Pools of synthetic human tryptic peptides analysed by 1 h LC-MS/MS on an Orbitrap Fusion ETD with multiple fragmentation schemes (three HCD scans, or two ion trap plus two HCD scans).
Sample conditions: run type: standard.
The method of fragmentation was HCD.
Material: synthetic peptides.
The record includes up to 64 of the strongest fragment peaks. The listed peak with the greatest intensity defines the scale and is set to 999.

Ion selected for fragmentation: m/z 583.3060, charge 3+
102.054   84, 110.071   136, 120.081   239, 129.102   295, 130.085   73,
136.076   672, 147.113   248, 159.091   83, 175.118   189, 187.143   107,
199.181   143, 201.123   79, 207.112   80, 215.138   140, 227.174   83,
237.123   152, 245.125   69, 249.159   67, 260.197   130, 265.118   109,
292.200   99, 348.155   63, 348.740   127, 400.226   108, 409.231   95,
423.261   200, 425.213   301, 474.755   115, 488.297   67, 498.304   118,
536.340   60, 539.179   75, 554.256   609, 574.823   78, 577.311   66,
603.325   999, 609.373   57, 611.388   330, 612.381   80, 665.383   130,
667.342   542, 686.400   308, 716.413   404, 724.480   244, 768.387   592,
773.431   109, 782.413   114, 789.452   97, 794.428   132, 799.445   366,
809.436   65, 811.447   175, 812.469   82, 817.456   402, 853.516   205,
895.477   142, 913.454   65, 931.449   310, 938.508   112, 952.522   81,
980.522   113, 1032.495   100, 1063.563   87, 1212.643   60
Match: RLAFDITYTLEYSR
Confidence in the match: 0.99
Monoisotopic mass: 1746.8941 Da
Error: +1.2 ppm
Explained intensity: 58%
Bonds covered: 9 of 13
Observed mass: 1746.896 Da
Fragment matches:
102.054   84 "E immonium", 110.071   136 "unassigned", 120.081   239 "F immonium", 129.102   295 "unassigned", 130.085   73 "unassigned",
136.076   672 "Y immonium", 147.113   248 "unassigned", 159.091   83 "unassigned", 175.118   189 "y1", 187.143   107 "int(IT-28)",
199.181   143 "unassigned", 201.123   79 "unassigned", 207.112   80 "unassigned", 215.138   140 "int(IT)", 227.174   83 "unassigned",
237.123   152 "int(TY-28)", 245.125   69 "y2-17", 249.159   67 "unassigned", 260.197   130 "unassigned", 265.118   109 "int(TY)",
292.200   99 "unassigned", 348.155   63 "unassigned", 348.740   127 "unassigned", 400.226   108 "b7-18(2+)", 409.231   95 "b7(2+)",
423.261   200 "unassigned", 425.213   301 "y3", 474.755   115 "unassigned", 488.297   67 "b4", 498.304   118 "unassigned",
536.340   60 "unassigned", 539.179   75 "unassigned", 554.256   609 "y4", 574.823   78 "unassigned", 577.311   66 "unassigned",
603.325   999 "b5", 609.373   57 "unassigned", 611.388   330 "unassigned", 612.381   80 "unassigned", 665.383   130 "unassigned",
667.342   542 "y5", 686.400   308 "unassigned", 716.413   404 "b6", 724.480   244 "unassigned", 768.387   592 "y6",
773.431   109 "unassigned", 782.413   114 "unassigned", 789.452   97 "unassigned", 794.428   132 "unassigned", 799.445   366 "b7-18",
809.436   65 "unassigned", 811.447   175 "unassigned", 812.469   82 "unassigned", 817.456   402 "b7", 853.516   205 "unassigned",
895.477   142 "unassigned", 913.454   65 "unassigned", 931.449   310 "y7", 938.508   112 "unassigned", 952.522   81 "a8",
980.522   113 "b8", 1032.495   100 "y8", 1063.563   87 "b9-18", 1212.643   60 "unassigned"
Looks chimeric with: IIRDLLETEEIYIK/3 at m/z 583.33, with 147.113 [y1], 227.174 [b2], 260.197 [y2], 423.261 [y3], 498.304 [b4], 536.340 [y4], 611.388 [b5], 665.383 [y5], 794.428 [y6], 853.516 [b7], 895.477 [y7], 1212.643 [b10]